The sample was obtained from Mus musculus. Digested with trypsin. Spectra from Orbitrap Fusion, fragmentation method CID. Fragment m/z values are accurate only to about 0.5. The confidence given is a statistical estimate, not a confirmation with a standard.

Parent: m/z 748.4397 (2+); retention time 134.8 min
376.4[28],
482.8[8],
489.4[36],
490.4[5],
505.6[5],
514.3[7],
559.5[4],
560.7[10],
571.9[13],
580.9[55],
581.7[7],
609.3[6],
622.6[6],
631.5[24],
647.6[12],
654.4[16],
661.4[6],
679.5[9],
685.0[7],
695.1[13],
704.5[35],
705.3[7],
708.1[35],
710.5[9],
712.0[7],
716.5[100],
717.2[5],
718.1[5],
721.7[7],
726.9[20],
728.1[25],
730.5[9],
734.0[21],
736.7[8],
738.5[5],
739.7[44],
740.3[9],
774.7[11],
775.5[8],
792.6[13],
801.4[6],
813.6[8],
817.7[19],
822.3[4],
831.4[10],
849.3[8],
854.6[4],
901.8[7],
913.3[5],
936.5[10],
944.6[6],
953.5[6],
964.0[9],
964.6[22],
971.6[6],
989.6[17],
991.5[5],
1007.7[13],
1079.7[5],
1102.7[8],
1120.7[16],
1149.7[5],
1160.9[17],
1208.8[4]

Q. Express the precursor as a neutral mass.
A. The m/z less the proton mass (1.00728), all multiplied by 2, is 1494.865 Da.

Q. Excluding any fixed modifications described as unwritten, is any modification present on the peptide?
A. Yes, list a TMT 6/10/11-plex tag on K12.

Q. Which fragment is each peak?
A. y1 = 376.4 | y2 = 489.4 | y3 = 560.7 | y4 = 647.6 | y5 = 704.5 | y6 = 817.7 | y7 = 964.6 | y7++ = 482.8 | y9 = 1160.9 | y9++ = 580.9 | y10++ = 631.5 | b6 = 679.5 | b7 = 792.6 | b9 = 936.5 | b10 = 1007.7 | b11 = 1120.7 | b5-H2O = 514.3 | b6-H2O = 661.4 | b10-H2O = 989.6 | b11-H2O = 1102.7 | p-H2O++ = 739.7 | y2 isotope = 490.4

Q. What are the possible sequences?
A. {"SFTPVFLGSALK(+229.16)": "high, 99%"}

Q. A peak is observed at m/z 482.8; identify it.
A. m/z 482.8 represents y7++, namely the last 7 residues (FLGSALK), charge 2+.

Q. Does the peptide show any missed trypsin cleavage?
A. Zero.